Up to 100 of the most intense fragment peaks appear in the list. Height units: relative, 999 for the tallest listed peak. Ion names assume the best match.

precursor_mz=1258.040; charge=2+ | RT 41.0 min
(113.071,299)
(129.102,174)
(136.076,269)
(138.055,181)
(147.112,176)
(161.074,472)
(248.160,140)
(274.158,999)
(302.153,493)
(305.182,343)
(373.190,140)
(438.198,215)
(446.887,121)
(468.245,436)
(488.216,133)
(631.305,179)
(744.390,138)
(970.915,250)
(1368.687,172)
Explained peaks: 147.112 y1; 248.160 y2; 305.182 y3; 468.245 y4; 631.305 y5; 744.390 y6; 970.915 y17(2+); 302.153 b2; 373.190 b3; 488.216 b4; 129.102 y1-H2O; 161.074 a1; 274.158 a2; 438.198 internal PPQD; 136.076 imm Y
ID: [+57.0215]-MLADSPPQDHSC[+57.0215]C[+57.0215]SGALYYGTK [doubtful]
Observed mass: 2514.065 Da

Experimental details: This sample is of Mus musculus origin. The study used heparin affinity proteomics to identify heparin-binding proteins in pancreas and plasma of normal mice and mice with caerulein-induced acute pancreatitis. This dataset covers the heparin-bound fraction of plasma from normal mice and mice with acute pancreatitis. Citrated plasma diluted, heparin affinity chromatography, 2 M NaCl eluate adsorbed on StrataClean beads, on-bead trypsin digestion, yeast enolase spike; nanoLC C18 2 h gradient, Q Exactive top10 data-dependent acquisition, Top3 label-free quantification. Conditions of this sample: strain: CD1; material: plasma; extract: heparin-bound fraction; health: normal pancreas. Digestion enzyme: trypsin. Instrument: Q Exactive.